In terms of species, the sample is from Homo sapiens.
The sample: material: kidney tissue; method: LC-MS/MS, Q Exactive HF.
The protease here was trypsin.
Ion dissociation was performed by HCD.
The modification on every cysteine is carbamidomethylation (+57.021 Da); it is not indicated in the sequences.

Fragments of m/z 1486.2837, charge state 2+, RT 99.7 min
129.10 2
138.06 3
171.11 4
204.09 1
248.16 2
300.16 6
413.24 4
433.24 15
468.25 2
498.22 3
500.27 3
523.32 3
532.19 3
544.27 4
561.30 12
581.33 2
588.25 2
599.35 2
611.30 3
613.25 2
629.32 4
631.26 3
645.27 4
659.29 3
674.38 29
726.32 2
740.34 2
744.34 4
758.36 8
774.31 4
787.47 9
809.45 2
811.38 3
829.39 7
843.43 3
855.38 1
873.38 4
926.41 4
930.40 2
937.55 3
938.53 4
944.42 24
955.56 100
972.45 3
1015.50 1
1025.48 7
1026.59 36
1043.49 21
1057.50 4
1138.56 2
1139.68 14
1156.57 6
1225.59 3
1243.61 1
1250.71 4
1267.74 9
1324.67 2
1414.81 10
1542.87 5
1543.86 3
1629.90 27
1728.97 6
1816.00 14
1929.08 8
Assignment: AVELSEEADVLSVSQFQLAPAILQGQTK
Confidence in the match: 99%
Close rivals: none close
Precursor error: -0.7 ppm; Backbone bonds with an ion: 23 of 27; Protein: CDK5 regulatory subunit-associated protein 3 (CDK5RAP3, Q96JB5); Species: Homo sapiens
Interpreted peaks:
129.10 2 y1-H2O
138.06 3 ?
171.11 4 b2
204.09 1 ?
248.16 2 y2
300.16 6 b3
413.24 4 b4
433.24 15 y4
468.25 2 ?
498.22 3 ?
500.27 3 b5
523.32 3 int(PAILQ)
532.19 3 ?
544.27 4 y5-NH3
561.30 12 y5
581.33 2 ?
588.25 2 ?
599.35 2 ?
611.30 3 b6-H2O
613.25 2 ?
629.32 4 b6
631.26 3 ?
645.27 4 ?
659.29 3 ?
674.38 29 y6
726.32 2 ?
740.34 2 b7-H2O
744.34 4 ?
758.36 8 b7
774.31 4 ?
787.47 9 y7
809.45 2 ?
811.38 3 b8-H2O
829.39 7 b8
843.43 3 ?
855.38 1 ?
873.38 4 ?
926.41 4 b9-H2O
930.40 2 ?
937.55 3 y9-H2O
938.53 4 y9-NH3
944.42 24 b9
955.56 100 y9
972.45 3 ?
1015.50 1 a10
1025.48 7 b10-H2O
1026.59 36 y10
1043.49 21 b10
1057.50 4 ?
1138.56 2 b11-H2O
1139.68 14 y11
1156.57 6 b11
1225.59 3 b12-H2O
1243.61 1 b12
1250.71 4 y12-NH3
1267.74 9 y12
1324.67 2 b13-H2O
1414.81 10 y13
1542.87 5 y14
1543.86 3 ?
1629.90 27 y15
1728.97 6 y16
1816.00 14 y17
1929.08 8 y18